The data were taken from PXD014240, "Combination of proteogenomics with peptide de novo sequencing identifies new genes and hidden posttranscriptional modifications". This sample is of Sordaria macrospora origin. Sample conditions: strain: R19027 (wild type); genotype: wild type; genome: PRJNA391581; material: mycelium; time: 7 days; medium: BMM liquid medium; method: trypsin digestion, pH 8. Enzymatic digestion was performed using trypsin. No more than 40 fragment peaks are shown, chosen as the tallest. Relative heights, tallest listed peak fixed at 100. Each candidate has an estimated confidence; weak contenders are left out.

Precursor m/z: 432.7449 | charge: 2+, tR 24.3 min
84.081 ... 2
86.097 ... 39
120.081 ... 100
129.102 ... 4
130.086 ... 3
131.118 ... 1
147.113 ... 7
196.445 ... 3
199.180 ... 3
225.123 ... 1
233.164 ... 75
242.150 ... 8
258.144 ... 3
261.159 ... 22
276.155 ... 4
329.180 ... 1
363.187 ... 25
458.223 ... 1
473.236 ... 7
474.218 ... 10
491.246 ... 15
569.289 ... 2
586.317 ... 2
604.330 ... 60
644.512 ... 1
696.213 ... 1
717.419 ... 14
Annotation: y1 at 147.11, y2 at 276.16, y3 at 363.19, y4 at 491.25, y5 at 604.33, y6 at 717.42, b2 at 261.16, y1-H2O at 129.10, y1-NH3 at 130.09, y2-H2O at 258.14, y4-H2O at 473.24, y4-NH3 at 474.22, y5-H2O at 586.32, a2 at 233.16, internal IQ at 242.15, internal IQS at 329.18, internal IQSE at 458.22, Imm-K-NH3 at 84.08, Imm-L/I at 86.10, Imm-F at 120.08
Peptide matches:
* FLIQSEK	confident
Monoisotopic mass: 863.4753 Da | Backbone bonds with an ion: 6 of 6 | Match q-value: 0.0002 | Protein: Uncharacterized protein (SMACR_12071, A0A8S8ZY69) | Residues: 1035-1041 | Precursor neutral mass: 863.475 Da | Residues the ladder does not order: none